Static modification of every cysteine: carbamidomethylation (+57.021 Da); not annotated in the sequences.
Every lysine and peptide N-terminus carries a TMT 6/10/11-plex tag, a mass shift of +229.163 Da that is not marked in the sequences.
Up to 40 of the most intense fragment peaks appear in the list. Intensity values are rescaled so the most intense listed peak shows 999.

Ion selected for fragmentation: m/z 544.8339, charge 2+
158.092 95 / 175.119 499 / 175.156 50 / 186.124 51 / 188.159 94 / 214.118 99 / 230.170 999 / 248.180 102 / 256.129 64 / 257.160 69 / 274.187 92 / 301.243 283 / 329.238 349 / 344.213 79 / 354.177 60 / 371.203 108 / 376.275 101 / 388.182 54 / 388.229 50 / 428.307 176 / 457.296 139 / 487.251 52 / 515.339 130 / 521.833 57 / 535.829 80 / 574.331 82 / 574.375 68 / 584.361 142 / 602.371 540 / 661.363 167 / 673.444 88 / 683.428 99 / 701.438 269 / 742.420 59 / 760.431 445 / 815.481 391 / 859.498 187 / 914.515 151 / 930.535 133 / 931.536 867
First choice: VVSSVNVR [99%]
Precursor mass error: -1.8 ppm | Intensity explained: 72% | Bonds covered: 7 of 7 | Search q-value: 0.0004 | Source protein: Protein ITPRID2 (Itprid2, Q922B9) | Residues whose order the peaks leave open: none
Fragment annotation: 175.12 (y(1)), 274.19 (y(2)), 388.23 (y(3)), 574.33 (y(5)), 661.36 (y(6)), 760.43 (y(7)), 329.24 (b(1)), 428.31 (b(2)), 515.34 (b(3)), 602.37 (b(4)), 701.44 (b(5)), 815.48 (b(6)), 158.09 (y(1)-NH3), 257.16 (y(2)-NH3), 371.20 (y(3)-NH3), 742.42 (y(7)-H2O), 584.36 (b(4)-H2O), 683.43 (b(5)-H2O), 301.24 (a(1)), 574.38 (a(4)), 673.44 (a(5)), 535.83 (prec-H2O²⁺), 186.12 (VN-CO internal), 214.12 (VN internal), 388.18 (SSVN internal), 230.17 (intact tag)

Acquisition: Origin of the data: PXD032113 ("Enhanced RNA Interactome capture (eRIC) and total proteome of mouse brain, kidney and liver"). The sample originates from Mus musculus. Experimental condition: strain: C57BL/6J; genotype: wild type. The protease here was trypsin. Instrument | Orbitrap Fusion Lumos.